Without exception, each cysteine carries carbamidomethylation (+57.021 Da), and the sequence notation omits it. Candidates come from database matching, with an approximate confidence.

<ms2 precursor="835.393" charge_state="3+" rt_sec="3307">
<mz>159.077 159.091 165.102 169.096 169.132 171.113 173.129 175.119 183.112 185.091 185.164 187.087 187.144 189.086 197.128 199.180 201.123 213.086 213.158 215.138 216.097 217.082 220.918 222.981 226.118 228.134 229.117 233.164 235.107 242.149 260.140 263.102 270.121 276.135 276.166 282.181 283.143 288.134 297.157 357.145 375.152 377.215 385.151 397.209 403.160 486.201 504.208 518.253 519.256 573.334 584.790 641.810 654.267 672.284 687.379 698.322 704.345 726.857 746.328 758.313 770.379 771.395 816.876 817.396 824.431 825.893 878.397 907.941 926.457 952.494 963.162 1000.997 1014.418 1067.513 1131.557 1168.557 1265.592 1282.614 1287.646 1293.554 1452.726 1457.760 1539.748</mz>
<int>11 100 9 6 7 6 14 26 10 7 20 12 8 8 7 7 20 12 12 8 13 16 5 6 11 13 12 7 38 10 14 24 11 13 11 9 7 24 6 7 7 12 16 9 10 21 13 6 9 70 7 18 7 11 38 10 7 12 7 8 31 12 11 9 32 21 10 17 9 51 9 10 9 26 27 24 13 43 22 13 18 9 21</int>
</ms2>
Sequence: DTWTWFQSGINTDGAHNPVTTR
Confidence: confident
Formula: C110H158N32O36
Explained intensity: 64%
Cleavages seen: 16 of 21
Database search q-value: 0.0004
Observed mass: 2503.157 Da
Residues whose order the peaks leave open: D1-T2, F6-Q7, G9-I10, G14-A15, P18-V19
Matched peaks: 159.091 = imm(W); 573.334 = y(5); 952.494 = y(9); 1282.614 = y(12); 687.379 = y(6); 824.431 = y(7); 770.379 = y(15)(2+); 175.119 = y(1); 1067.513 = y(10); 1168.557 = y(11); 288.134 = TW internal; 1539.748 = y(15); 486.201 = b(4)-H2O; 825.893 = y(16)-NH3(2+); 201.123 = VT internal; 641.810 = y(12)(2+); 1452.726 = y(14); 907.941 = y(17)(2+); 217.082 = b(2); 385.151 = b(3)-H2O; 173.129 = VT-CO internal; 260.140 = TW-CO internal; 504.208 = b(4); 276.135 = FQ internal; 216.097 = QS internal; 228.134 = IN internal; 1265.592 = y(12)-NH3; 726.857 = y(14)(2+); 377.215 = y(3); 270.121 = TW-H2O internal; 672.284 = b(5)-H2O; 276.166 = y(2); 403.160 = b(3); 183.112 = VT-H2O internal; 189.086 = a(2); 584.790 = y(11)(2+); 197.128 = PV internal; 169.132 = PV-CO internal; 171.113 = GI internal

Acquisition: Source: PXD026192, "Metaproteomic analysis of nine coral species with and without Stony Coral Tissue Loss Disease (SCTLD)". Metaproteomic survey of the coral holobiont in nine reef-building coral species sampled as apparently healthy colonies or colonies with Stony Coral Tissue Loss Disease (SCTLD), to find molecular traits of disease progression shared across species. The runs here cover six species. Conditions of this sample: organism: Meandrina meandrites; material: coral nubbin (tissue with skeleton). Cleavage enzyme: trypsin. Analysis was carried out on Orbitrap Fusion Lumos.